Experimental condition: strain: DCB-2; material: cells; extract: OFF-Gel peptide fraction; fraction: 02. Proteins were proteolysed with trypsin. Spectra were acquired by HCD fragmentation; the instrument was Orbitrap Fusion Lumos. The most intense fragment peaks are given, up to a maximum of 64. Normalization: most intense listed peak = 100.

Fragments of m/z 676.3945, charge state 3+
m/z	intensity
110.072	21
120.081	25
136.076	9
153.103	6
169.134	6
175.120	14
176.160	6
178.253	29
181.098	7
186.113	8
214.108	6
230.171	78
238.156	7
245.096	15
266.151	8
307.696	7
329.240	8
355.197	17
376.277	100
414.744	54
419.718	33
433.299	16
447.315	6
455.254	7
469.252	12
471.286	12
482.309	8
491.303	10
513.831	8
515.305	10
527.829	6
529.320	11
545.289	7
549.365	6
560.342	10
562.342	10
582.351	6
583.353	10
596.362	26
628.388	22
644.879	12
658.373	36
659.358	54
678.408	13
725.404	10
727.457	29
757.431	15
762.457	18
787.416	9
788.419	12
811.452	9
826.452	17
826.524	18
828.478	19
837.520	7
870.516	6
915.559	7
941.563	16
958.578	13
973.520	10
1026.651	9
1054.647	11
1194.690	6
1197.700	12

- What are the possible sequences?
  1. (+229.16)-IRDVDLIFTEGYK(+229.16) 0.98

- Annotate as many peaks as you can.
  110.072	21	?
120.081	25	F immonium
136.076	9	Y immonium
153.103	6	?
169.134	6	?
175.120	14	?
176.160	6	?
178.253	29	?
181.098	7	?
186.113	8	?
214.108	6	?
230.171	78	cleaved tag
238.156	7	?
245.096	15	?
266.151	8	?
307.696	7	b3++
329.240	8	?
355.197	17	?
376.277	100	y1
414.744	54	b5++
419.718	33	?
433.299	16	?
447.315	6	?
455.254	7	?
469.252	12	?
471.286	12	b6++
482.309	8	?
491.303	10	?
513.831	8	?
515.305	10	?
527.829	6	b7++
529.320	11	?
545.289	7	?
549.365	6	?
560.342	10	?
562.342	10	?
582.351	6	?
583.353	10	?
596.362	26	y3
628.388	22	?
644.879	12	?
658.373	36	?
659.358	54	?
678.408	13	?
725.404	10	y4
727.457	29	?
757.431	15	?
762.457	18	?
787.416	9	?
788.419	12	?
811.452	9	b5-NH3
826.452	17	y5
826.524	18	?
828.478	19	b5
837.520	7	?
870.516	6	?
915.559	7	?
941.563	16	b6
958.578	13	?
973.520	10	y6
1026.651	9	a7
1054.647	11	b7
1194.690	6	?
1197.700	12	?

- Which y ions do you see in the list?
  y1, y3, y4, y5 and y6.

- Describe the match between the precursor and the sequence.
  Against the calculated m/z of 676.3908, the error is +5.5 ppm.

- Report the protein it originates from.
  Molybdopterin-guanine dinucleotide biosynthesis protein B (Dhaf_4097, B8FTL4), residues 91 to 103.

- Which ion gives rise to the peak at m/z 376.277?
  The signal at m/z 376.277 is annotated y1: the last residue (K), charge 1+.